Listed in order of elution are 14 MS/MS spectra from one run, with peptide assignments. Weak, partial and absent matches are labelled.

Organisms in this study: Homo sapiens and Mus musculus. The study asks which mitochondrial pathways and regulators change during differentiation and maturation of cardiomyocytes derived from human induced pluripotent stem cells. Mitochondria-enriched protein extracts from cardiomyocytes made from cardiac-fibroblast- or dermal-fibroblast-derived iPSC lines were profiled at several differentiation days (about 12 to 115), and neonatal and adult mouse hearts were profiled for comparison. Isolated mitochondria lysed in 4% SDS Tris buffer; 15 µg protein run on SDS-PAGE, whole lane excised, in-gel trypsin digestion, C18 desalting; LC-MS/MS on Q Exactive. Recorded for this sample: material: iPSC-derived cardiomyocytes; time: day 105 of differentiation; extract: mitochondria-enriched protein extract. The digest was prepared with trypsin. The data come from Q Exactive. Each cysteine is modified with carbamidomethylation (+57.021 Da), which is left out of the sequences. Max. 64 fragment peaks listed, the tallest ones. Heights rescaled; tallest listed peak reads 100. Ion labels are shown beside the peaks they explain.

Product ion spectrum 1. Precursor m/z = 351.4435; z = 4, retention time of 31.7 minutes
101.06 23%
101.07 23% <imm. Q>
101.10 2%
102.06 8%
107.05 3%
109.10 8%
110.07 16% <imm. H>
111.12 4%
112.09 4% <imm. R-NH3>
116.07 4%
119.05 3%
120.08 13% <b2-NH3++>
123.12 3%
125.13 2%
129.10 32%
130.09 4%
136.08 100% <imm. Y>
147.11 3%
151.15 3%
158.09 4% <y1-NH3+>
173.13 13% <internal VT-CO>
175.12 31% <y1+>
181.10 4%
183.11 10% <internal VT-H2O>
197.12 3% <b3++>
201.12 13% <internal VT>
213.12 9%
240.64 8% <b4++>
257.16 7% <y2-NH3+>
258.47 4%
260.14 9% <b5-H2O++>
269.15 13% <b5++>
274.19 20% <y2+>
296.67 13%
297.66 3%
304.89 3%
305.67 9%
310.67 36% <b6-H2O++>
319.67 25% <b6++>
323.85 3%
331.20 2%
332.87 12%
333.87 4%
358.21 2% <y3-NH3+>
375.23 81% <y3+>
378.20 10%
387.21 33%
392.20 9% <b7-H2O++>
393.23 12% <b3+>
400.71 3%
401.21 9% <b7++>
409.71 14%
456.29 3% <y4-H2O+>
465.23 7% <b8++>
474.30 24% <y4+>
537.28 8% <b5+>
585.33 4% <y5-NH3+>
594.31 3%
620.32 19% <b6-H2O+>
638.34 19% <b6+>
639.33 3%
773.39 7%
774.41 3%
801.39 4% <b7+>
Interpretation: RVHSGTYQVTVR
Reliability: 99%
Intensity explained: 69%; Cleavages seen: 9 of 11; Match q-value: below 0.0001; Source protein: Myosin-binding protein C, cardiac-type (MYBPC3, Q14896); Neutral mass: 1401.745 Da; Order not fixed by the main ion series: R1-H3

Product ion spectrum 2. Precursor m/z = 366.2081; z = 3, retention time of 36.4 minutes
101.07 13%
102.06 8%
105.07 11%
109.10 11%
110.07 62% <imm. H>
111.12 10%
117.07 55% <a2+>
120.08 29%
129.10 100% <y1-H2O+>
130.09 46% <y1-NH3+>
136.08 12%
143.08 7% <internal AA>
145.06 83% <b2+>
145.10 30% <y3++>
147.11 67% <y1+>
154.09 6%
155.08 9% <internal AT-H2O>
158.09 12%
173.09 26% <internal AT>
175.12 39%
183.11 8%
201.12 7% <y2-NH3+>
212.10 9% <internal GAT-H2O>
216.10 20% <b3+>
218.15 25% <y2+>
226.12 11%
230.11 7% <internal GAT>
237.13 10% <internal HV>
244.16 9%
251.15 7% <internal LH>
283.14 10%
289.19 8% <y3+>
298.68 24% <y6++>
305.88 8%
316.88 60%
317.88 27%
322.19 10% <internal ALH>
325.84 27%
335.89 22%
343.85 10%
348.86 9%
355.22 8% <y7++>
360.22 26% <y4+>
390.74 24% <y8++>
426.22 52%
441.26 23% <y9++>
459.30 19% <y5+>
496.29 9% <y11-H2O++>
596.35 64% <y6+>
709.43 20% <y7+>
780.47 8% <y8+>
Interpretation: SGATALHVAAAK
Reliability: 98%
Intensity explained: 67%; Cleavages seen: 10 of 11; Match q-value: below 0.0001; Neutral mass: 1095.602 Da; Order not fixed by the main ion series: S1-G2

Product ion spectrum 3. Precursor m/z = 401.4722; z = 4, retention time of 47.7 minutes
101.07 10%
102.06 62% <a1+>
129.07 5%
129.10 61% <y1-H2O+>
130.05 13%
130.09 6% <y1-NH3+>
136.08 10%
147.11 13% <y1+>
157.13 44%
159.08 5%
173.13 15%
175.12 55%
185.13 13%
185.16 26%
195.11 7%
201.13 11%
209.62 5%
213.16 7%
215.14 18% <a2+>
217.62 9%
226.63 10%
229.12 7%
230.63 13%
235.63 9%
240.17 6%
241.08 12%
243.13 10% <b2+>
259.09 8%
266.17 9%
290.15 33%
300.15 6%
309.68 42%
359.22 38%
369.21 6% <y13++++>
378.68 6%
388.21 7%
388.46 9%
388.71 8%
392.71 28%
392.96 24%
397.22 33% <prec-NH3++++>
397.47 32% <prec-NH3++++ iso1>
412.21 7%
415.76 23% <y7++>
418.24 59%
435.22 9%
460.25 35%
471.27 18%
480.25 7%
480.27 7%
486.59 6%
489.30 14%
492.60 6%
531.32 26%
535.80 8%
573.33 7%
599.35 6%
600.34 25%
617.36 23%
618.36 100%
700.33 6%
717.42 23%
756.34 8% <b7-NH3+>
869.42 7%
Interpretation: EINIDSTTREAIIK
Reliability: 60%
Alternative assignments: something else - 40%
Neutral mass: 1601.860 Da

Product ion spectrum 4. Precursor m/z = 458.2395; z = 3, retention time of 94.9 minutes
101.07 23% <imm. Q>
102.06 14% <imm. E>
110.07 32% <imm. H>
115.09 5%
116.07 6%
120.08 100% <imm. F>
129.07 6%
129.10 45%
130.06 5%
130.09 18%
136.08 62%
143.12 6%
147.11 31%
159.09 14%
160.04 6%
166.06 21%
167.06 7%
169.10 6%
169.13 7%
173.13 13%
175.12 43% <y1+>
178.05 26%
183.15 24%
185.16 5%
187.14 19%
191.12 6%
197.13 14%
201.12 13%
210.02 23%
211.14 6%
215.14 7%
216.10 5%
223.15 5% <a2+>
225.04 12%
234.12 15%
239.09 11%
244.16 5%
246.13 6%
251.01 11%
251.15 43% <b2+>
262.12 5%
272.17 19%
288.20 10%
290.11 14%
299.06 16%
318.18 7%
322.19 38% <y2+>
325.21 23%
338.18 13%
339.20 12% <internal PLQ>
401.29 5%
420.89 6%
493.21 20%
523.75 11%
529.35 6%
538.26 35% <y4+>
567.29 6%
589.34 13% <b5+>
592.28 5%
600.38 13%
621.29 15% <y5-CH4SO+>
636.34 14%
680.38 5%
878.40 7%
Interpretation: IHPLQVM(ox)SEFR
Reliability: 99%
Intensity explained: 36%; Cleavages seen: 5 of 10; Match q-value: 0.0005; Source protein: Catenin alpha-3 (CTNNA3, Q9UI47); Neutral mass: 1371.697 Da; Order not fixed by the main ion series: I1-H2, P3-Q5, V6-M7, S8-E9

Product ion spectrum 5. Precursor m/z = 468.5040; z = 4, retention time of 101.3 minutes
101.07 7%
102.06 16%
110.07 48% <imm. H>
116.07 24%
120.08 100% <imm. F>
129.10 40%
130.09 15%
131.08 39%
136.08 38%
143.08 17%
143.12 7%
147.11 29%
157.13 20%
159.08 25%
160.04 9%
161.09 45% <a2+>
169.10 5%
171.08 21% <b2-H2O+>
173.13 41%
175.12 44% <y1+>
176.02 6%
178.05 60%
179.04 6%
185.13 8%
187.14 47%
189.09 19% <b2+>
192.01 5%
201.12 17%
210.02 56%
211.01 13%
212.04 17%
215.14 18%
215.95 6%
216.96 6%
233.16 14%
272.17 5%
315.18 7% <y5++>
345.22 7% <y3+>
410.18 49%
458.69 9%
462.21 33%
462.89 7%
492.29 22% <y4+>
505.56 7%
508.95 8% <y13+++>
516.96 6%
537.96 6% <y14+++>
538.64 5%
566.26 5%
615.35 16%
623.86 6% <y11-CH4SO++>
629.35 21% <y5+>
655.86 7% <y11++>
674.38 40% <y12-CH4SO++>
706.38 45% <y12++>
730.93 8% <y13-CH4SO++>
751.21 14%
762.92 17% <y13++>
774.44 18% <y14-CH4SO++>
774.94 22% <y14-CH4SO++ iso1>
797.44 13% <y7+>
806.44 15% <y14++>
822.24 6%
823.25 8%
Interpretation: TSASLTIRPM(ox)PAHFIGR
Reliability: 99%
Intensity explained: 41%; Cleavages seen: 10 of 16; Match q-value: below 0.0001; Source protein: Obscurin (OBSCN, Q5VST9); Neutral mass: 1869.987 Da; Order not fixed by the main ion series: T1-S2, I7-M10, P11-A12, I15-G16

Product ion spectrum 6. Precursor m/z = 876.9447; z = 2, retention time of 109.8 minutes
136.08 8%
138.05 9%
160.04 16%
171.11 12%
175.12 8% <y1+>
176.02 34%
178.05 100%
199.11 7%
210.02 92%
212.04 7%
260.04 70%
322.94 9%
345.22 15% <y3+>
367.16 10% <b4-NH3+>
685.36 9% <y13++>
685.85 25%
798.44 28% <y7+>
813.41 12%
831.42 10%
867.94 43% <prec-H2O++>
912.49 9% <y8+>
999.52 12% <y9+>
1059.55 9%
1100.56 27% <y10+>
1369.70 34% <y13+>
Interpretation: QGPTPTATSNPIQDGLR
Reliability: 90%
Intensity explained: 32%; Cleavages seen: 7 of 16; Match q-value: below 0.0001; Source protein: Xin actin-binding repeat-containing protein 1 (XIRP1, Q702N8); Neutral mass: 1751.875 Da; Order not fixed by the main ion series: Q1-T4, P5-A7, P11-D14, G15-L16

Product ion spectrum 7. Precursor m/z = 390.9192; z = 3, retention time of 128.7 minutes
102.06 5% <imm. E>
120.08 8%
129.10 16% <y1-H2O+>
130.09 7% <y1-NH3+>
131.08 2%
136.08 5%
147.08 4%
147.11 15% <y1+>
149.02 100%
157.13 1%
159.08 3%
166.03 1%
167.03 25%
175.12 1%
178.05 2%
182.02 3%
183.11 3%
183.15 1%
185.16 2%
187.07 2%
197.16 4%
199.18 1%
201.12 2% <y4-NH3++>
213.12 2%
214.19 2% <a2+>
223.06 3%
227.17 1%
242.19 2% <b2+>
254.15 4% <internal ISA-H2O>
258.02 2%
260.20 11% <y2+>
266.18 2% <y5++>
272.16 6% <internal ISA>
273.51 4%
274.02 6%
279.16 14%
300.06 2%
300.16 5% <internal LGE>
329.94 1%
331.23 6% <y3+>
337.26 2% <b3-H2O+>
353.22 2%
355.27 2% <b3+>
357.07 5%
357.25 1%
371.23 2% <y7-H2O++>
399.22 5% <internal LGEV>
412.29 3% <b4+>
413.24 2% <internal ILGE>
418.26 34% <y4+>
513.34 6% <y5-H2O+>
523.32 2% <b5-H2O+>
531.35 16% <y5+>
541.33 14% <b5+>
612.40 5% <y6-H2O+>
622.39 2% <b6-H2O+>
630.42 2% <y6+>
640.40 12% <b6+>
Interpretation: KILGEVISALK
Reliability: 99%
Intensity explained: 48%; Cleavages seen: 9 of 10; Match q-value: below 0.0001; Source protein: PDZ and LIM domain protein 5 (PDLIM5, Q96HC4); Neutral mass: 1169.736 Da; Order not fixed by the main ion series: K1-I2

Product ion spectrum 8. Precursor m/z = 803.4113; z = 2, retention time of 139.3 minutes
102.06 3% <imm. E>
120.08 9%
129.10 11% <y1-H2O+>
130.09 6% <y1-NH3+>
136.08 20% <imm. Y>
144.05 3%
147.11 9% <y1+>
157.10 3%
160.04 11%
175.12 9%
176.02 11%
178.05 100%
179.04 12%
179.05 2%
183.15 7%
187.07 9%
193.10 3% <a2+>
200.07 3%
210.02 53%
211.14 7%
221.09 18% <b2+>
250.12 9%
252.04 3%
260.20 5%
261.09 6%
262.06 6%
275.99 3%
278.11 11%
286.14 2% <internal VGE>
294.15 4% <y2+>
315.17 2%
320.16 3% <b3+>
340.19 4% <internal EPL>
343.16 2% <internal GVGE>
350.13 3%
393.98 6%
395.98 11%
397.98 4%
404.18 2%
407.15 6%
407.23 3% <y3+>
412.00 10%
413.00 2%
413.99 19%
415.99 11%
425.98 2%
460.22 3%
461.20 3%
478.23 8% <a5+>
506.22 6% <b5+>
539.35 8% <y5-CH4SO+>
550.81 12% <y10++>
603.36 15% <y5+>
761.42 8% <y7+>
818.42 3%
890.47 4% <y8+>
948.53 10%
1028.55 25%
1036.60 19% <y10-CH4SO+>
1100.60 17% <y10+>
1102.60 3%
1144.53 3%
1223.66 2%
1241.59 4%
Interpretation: YGVGEPLESAPVLM(ox)K
Reliability: 99%
Intensity explained: 31%; Cleavages seen: 9 of 14; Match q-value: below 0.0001; Neutral mass: 1604.808 Da; Order not fixed by the main ion series: Y1-G2, G4-E5, P6-L7, S9-A10, P11-V12

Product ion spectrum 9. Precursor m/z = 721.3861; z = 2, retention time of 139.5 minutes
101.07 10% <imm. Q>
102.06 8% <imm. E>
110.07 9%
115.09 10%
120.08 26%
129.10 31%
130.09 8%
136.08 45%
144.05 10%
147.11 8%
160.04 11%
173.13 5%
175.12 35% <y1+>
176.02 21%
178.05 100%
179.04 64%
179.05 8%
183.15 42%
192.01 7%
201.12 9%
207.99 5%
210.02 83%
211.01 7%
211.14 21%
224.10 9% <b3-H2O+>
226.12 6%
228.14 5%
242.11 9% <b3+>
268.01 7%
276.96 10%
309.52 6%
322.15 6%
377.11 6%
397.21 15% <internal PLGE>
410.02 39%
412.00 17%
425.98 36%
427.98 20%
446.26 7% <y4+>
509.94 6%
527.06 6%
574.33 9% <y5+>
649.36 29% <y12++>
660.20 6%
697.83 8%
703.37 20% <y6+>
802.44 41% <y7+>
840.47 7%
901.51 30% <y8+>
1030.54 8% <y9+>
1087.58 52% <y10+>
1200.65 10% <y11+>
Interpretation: GSPLGEVVEQGITR
Reliability: 50%
Alternative assignments: GSPLGEVVEQGLTR - 50%
These differ only by I and L, which have the same mass.
Neutral mass: 1440.758 Da

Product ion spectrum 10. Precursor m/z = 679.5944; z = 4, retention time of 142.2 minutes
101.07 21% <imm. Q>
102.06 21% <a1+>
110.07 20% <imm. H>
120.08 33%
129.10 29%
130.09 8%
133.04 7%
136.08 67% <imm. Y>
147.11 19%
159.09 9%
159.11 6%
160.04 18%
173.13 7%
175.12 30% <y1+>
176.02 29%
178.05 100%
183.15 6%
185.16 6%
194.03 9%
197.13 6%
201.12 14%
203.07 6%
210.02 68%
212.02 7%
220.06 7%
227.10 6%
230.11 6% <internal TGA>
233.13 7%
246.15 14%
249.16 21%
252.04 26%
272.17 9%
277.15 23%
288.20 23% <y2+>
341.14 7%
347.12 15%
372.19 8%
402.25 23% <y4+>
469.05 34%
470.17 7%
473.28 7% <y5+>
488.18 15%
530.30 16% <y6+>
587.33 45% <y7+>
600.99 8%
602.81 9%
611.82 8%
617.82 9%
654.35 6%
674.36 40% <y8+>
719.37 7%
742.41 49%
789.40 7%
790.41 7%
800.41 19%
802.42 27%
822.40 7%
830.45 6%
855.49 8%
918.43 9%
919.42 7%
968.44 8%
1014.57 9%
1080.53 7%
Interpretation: EEIHKDLLVTGAYEISDQSGGAGGLR
Reliability: 90%
Intensity explained: 28%; Cleavages seen: 7 of 25; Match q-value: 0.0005; Source protein: Transmembrane emp24 domain-containing protein 10 (TMED10, P49755); Neutral mass: 2714.348 Da; Order not fixed by the main ion series: E1-Q18

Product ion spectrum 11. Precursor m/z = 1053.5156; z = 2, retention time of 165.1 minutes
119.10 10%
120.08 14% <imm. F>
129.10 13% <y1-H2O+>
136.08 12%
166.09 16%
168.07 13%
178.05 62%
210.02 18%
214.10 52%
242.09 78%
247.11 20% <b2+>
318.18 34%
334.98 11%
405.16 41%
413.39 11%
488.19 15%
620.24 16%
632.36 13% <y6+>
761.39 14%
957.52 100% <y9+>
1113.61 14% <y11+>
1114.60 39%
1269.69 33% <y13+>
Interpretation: VM(ox)AENEFGVGVPVETVDAVK
Reliability: 90%
Intensity explained: 32%; Cleavages seen: 5 of 19; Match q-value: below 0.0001; Source protein: Titin (TTN, Q8WZ42); Neutral mass: 2105.017 Da; Order not fixed by the main ion series: V1-M2, A3-F7, G8-V9, G10-V11, P12-E14, T15-K20

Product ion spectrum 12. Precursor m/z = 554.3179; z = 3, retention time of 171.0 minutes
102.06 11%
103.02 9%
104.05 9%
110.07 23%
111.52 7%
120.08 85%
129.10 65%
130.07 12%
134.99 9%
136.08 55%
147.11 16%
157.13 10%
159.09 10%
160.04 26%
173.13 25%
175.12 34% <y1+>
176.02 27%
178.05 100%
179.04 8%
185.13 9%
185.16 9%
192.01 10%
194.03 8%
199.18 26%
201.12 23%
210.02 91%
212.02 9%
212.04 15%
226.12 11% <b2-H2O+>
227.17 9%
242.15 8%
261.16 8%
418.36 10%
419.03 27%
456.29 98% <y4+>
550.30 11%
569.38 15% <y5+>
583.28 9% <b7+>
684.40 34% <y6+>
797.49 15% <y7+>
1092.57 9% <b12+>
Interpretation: DKPGAGGPLALDIPALR
Reliability: 90%
Intensity explained: 22%; Cleavages seen: 6 of 16; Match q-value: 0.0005; Source protein: Unconventional myosin-XVIIIb (MYO18B, Q8IUG5); Neutral mass: 1659.932 Da; Order not fixed by the main ion series: D1-G7, P8-A10, P14-L16

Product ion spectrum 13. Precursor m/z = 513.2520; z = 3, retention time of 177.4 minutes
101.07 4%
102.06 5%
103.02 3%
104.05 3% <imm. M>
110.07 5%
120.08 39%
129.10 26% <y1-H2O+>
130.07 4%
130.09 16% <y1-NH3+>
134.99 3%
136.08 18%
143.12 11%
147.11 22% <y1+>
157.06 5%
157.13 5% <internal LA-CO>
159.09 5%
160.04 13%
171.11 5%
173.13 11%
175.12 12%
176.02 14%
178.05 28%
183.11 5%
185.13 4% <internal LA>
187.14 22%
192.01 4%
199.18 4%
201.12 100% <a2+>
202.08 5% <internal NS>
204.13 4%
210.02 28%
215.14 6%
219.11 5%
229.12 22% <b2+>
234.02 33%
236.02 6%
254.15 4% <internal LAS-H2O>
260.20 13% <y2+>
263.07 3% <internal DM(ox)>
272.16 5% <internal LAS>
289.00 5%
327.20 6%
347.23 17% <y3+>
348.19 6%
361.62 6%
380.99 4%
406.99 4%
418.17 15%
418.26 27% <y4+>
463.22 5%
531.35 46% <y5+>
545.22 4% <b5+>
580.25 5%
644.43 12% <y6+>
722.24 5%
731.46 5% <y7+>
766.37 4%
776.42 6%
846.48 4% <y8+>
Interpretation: DLNSDM(ox)DSILASLK
Reliability: 99%
Intensity explained: 48%; Cleavages seen: 10 of 13; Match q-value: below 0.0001; Source protein: Trifunctional enzyme subunit alpha, mitochondrial (HADHA, P40939); Neutral mass: 1536.734 Da; Order not fixed by the main ion series: D1-L2, N3-D5

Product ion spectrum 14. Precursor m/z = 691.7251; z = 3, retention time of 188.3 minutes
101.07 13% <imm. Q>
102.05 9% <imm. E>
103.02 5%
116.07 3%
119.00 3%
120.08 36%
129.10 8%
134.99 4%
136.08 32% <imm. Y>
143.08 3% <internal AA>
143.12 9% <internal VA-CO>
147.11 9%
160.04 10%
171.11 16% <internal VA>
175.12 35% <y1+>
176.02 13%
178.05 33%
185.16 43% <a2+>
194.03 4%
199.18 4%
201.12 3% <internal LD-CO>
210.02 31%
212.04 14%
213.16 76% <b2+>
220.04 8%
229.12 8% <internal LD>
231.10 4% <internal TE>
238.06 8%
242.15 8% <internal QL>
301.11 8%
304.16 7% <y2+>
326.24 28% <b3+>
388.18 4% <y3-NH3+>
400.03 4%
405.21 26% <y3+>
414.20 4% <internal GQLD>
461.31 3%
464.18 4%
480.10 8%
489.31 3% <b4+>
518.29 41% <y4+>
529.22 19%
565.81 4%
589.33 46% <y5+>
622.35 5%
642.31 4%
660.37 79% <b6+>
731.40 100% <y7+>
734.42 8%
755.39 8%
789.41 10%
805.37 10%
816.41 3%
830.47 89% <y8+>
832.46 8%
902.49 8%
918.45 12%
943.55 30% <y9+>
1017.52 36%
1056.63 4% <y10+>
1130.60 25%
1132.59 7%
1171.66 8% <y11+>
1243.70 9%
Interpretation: VLIYNGQLDIIVAAALTER isolated at M+1
Reliability: 90%
Intensity explained: 65%; Cleavages seen: 14 of 18; Neutral mass: 2072.153 Da (M+1 peak); Order not fixed by the main ion series: V1-L2, N5-G6, Q7-L8